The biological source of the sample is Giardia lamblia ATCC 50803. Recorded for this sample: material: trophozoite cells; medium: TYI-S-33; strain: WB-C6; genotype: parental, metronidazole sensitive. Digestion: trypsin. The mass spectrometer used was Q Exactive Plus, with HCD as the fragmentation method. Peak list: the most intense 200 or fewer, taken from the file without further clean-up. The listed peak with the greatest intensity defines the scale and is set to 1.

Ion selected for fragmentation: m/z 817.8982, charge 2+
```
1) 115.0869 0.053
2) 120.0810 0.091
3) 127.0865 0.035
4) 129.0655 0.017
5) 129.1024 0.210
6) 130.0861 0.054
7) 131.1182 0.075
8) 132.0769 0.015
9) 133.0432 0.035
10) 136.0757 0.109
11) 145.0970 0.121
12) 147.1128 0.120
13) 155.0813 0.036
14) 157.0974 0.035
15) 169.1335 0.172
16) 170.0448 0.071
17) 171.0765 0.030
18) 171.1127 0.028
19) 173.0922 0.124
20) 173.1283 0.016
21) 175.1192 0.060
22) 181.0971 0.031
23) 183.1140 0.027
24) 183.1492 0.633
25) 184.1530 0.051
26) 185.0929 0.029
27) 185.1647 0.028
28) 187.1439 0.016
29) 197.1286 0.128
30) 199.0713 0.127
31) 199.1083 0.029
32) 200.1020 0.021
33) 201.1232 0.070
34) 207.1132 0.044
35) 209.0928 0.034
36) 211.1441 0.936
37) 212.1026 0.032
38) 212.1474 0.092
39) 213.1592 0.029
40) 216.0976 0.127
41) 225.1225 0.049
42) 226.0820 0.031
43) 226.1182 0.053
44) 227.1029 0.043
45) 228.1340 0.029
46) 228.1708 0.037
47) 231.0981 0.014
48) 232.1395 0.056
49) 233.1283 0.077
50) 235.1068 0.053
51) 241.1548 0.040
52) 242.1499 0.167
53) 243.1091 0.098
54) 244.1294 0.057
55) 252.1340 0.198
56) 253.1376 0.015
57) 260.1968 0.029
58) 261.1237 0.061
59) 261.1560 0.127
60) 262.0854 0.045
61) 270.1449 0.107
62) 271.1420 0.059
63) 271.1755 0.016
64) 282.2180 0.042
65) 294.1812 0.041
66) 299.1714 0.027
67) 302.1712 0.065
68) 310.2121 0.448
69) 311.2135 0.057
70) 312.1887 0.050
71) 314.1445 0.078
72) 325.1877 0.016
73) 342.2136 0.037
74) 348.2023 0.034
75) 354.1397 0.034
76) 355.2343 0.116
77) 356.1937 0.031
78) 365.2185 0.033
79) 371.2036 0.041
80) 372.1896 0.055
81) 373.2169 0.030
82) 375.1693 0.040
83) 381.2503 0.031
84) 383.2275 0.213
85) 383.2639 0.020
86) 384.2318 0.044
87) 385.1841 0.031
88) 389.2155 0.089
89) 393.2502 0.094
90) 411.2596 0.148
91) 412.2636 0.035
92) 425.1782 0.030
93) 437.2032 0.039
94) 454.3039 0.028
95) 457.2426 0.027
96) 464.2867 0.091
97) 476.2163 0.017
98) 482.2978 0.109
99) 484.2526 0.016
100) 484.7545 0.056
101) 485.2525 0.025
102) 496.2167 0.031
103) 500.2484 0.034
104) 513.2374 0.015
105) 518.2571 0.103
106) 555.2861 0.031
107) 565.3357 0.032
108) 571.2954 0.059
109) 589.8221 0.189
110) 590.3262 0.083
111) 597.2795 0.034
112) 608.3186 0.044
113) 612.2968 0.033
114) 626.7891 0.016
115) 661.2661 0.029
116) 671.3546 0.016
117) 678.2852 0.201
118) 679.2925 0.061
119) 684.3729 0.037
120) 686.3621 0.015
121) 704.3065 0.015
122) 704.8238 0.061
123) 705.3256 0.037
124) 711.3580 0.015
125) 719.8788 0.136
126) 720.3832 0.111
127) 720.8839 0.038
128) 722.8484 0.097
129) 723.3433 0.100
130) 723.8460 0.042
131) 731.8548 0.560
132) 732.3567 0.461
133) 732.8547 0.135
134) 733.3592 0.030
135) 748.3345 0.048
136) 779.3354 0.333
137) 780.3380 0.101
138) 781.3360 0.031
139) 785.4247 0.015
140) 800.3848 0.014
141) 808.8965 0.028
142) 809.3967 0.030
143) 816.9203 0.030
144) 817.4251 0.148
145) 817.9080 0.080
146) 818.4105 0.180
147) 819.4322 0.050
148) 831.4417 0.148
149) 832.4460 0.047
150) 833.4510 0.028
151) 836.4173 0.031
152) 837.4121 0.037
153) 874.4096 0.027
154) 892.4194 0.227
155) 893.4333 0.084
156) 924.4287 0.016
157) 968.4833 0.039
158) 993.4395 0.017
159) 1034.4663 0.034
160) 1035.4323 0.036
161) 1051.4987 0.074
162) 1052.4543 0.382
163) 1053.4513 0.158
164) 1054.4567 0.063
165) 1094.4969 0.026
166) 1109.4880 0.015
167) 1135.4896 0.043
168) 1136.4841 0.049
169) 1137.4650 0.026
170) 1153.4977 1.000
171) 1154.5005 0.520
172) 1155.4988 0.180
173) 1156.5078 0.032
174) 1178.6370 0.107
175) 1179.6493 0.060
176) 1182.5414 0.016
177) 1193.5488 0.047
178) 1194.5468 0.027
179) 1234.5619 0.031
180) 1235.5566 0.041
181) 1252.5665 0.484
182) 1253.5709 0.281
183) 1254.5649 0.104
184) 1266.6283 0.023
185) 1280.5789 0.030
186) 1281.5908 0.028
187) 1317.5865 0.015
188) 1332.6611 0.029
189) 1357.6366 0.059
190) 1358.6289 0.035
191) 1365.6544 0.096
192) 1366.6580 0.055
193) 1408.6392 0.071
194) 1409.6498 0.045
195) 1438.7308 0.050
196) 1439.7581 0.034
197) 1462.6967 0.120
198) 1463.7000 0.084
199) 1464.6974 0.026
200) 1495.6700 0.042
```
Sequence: ATPLVTC(cam)LTC(cam)EQNK (confident)
Formula: C67H115N19O24S2 | Theoretical neutral mass: 1633.7804 Da | Mass error: +0.9 ppm | Intensity explained: 67% | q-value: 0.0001 | Organism: Giardia intestinalis | Order not fixed by the main ion series: A1-T2
Peak annotations:
147.1128  y1
261.1560  y2
389.2155  y3
518.2571  y4
678.2852  y5
779.3354  y6
892.4194  y7
1052.4543  y8
1153.4977  y9
1252.5665  y10
626.7891  y10(2+)
1365.6544  y11
1462.6967  y12
731.8548  y12(2+)
173.0922  b2
270.1449  b3
383.2275  b4
482.2978  b5
129.1024  y1-H2O
130.0861  y1-NH3
244.1294  y2-NH3
371.2036  y3-H2O
372.1896  y3-NH3
500.2484  y4-H2O
661.2661  y5-NH3
874.4096  y7-H2O
1035.4323  y8-NH3
1135.4896  y9-H2O
1234.5619  y10-H2O
722.8484  y12-H2O(2+)
723.3433  y12-NH3(2+)
155.0813  b2-H2O
252.1340  b3-H2O
365.2185  b4-H2O
464.2867  b5-H2O
565.3357  b6-H2O
145.0970  a2
242.1499  a3
355.2343  a4
454.3039  a5
808.8965  prec-H2O(2+)
171.1127  int. TP-CO
173.1283  int. VT-CO
181.0971  int. TP-H2O
183.1140  int. VT-H2O
183.1492  int. PL-CO
185.1647  int. LV-CO
199.1083  int. TP
201.1232  int. VT
211.1441  int. PL
213.1592  int. LV
243.1091  int. QN
262.0854  int. TC(cam)
310.2121  int. PLV
375.1693  int. TC(cam)L
411.2596  int. TPLV
476.2163  int. TC(cam)LT
571.2954  int. PLVTC(cam)
684.3729  int. PLVTC(cam)L
133.0432  imm. C(cam)
184.1530  int. PL-CO+i
212.1474  int. PL+i
253.1376  b3-H2O+i
311.2135  int. PLV+i
384.2318  b4+i
412.2636  int. TPLV+i
679.2925  y5+i
723.8460  y12-NH3(2+)+i
732.3567  y12(2+)+i
732.8547  y12(2+)+2i
733.3592  y12(2+)+3i
780.3380  y6+i
781.3360  y6+2i
809.3967  prec-H2O(2+)+i
1053.4513  y8+i
1054.4567  y8+2i
1136.4841  y9-H2O+i
1154.5005  y9+i
1155.4988  y9+2i
1156.5078  y9+3i
1235.5566  y10-H2O+i
1253.5709  y10+i
1254.5649  y10+2i
1366.6580  y11+i
1463.7000  y12+i
1464.6974  y12+2i